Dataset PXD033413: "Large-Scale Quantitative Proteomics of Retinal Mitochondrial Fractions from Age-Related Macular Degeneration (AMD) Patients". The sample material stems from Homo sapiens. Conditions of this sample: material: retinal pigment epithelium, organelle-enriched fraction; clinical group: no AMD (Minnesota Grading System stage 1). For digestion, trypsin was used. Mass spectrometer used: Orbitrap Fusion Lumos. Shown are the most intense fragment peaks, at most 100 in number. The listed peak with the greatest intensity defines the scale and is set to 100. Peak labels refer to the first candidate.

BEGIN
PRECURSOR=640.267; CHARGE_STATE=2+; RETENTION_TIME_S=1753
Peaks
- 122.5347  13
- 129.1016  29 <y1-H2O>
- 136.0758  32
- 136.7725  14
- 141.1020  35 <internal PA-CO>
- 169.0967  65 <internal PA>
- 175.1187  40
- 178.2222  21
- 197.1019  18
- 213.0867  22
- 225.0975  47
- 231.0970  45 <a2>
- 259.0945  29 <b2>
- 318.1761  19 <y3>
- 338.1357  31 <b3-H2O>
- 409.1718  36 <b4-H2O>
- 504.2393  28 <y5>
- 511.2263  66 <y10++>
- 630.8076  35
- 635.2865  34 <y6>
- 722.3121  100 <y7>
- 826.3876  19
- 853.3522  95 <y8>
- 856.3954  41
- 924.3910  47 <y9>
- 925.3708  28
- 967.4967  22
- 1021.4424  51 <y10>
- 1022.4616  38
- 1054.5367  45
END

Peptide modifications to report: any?
Modifications to report: none.

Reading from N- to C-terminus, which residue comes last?
It is lysine (K).

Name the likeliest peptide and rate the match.
1) EEPAMSMDANGK 99%

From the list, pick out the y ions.
y3, y5, y6, y7, y8, y9 and y10.

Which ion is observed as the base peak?
Ion: y7. m/z: 722.3121. Corresponds to the last 7 residues (SMDANGK), charge 1+.